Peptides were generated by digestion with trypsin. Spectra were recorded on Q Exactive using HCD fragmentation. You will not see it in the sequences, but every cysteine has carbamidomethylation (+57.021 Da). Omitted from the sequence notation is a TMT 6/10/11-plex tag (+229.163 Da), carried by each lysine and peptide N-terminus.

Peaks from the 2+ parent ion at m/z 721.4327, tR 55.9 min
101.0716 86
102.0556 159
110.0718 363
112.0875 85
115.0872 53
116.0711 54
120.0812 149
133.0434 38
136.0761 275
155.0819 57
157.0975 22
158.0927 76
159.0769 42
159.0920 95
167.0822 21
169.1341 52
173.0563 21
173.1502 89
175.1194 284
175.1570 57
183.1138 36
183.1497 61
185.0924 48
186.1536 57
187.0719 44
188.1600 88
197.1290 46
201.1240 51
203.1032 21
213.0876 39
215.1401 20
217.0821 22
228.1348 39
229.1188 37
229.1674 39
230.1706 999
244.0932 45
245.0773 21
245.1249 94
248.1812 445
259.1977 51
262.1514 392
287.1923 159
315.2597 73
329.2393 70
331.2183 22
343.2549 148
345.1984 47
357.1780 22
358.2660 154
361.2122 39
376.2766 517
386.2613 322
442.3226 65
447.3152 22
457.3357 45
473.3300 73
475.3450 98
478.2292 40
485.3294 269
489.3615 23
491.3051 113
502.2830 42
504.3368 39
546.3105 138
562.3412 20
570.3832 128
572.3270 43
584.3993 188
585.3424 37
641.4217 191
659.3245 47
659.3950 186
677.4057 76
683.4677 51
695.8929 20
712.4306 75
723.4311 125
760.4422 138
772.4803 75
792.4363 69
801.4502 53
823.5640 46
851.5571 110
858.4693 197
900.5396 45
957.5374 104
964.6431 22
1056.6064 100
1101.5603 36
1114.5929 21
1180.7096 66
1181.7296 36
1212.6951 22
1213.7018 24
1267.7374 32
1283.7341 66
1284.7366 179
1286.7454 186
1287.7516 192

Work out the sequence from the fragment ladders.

With m/z 721.4327 and charge 2+, the precursor has a neutral mass of 1440.851 Da.

Here is the y series, read from the C-terminus and starting from water plus a proton (19.018):
y1 175.1194: +156.1016 = R
y2 262.1514: +87.0320 = S
y4 478.2292: +216.0778 = a gap (could be D + T, or E + S, in either order)
y? 801.4502: +323.2210 = residues left unassigned
y? 858.4693: +57.0191 = G
y? 957.5374: +99.0681 = V
y? 1056.6064: +99.0690 = V
End of the y ladder to MH+: 385.25 = a gap (could be R, or G + V, after taking off the terminal +229.16, in either order)

Take a proton (1.007) as the start and read the b series from the N-terminus:
b1 287.1923: +286.1850 = G with the terminal +229.16
b2 386.2613: +99.0690 = V
b3 485.3294: +99.0681 = V
b4 584.3993: +99.0699 = V
b5 641.4217: +57.0224 = G
b7 851.5571: +210.1354 = a gap (could be L/I + P, in either order)
b8 964.6431: +113.0860 = L/I
b10 1180.7096: +216.0665 = a gap (could be D + T, or E + S, in either order)
b11 1267.7374: +87.0278 = S
Between the last b ion and the whole peptide (MH+ - H2O): 156.11 = R

These steps get as far as GVVVG<gap 210.1354>L<gap 216.0665>SR, leaving the gaps open. L stands for leucine or isoleucine, which have the same mass.

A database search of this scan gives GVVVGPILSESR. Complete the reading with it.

210.1354: PI, 210.137 by calculation
216.0665: SE, 216.075 by calculation
Calculated mass 1440.850 Da; observed 1440.851 Da.

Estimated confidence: confident
Peaks accounted for: 175.12 (y1); 262.15 (y2); 478.23 (y4); 801.45 (y7); 858.47 (y8); 957.54 (y9); 1056.61 (y10); 287.19 (b1); 386.26 (b2); 485.33 (b3); 584.40 (b4); 641.42 (b5); 851.56 (b7); 964.64 (b8); 1180.71 (b10); 1267.74 (b11); 158.09 (y1-NH3); 245.12 (y2-NH3); 259.20 (a1); 358.27 (a2); 457.34 (a3); 823.56 (a7); 712.43 (parent-H2O++); 102.06 (Imm-E); 112.09 (Imm-R-NH3); 230.17 (intact tag)